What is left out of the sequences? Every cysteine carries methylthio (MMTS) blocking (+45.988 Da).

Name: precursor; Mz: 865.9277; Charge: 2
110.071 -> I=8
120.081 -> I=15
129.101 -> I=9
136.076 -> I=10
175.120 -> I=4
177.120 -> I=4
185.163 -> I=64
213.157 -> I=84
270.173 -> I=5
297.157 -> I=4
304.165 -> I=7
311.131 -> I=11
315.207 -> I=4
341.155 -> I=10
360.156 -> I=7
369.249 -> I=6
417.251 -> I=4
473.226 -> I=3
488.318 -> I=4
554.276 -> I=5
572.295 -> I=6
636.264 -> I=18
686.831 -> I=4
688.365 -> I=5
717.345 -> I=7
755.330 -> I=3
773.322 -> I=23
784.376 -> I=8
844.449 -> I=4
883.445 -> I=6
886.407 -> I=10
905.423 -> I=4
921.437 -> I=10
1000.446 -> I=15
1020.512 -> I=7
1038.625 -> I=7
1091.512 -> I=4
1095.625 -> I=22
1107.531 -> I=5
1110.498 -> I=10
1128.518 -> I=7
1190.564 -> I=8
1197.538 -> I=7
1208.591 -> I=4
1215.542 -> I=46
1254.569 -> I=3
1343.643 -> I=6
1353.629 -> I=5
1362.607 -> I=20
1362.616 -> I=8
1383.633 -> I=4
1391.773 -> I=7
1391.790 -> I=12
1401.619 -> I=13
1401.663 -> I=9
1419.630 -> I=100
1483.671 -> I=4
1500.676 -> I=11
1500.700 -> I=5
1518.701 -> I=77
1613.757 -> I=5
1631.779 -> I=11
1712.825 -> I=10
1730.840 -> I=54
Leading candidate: VLVGFSQNLHHSTYE
Match confidence: 0.99
Mods: none | Share of listed intensity explained: 65% | Termini: one end was not made by the enzyme
Identified fragments: {"636.26": "y5", "773.32": "y6", "886.41": "y7", "1000.45": "y8", "1128.52": "y9", "1215.54": "y10", "1362.61": "y11", "1419.63": "y12", "1518.70": "y13", "1631.78": "y14", "213.16": "b2", "369.25": "b4", "1110.50": "y9-H2O", "1197.54": "y10-H2O", "1401.62": "y12-H2O", "1500.68": "y13-H2O", "1613.76": "y14-H2O", "185.16": "a2", "304.17": "VGF internal", "417.25": "LVGF internal", "110.07": "imm(H)", "120.08": "imm(F)", "136.08": "imm(Y)"}

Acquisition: The biological source of the sample is Acipenser baerii. The sample: material: seminal plasma; treatment: LH-RH injection. enzyme=trypsin. Which instrument? Orbitrap Exploris 480.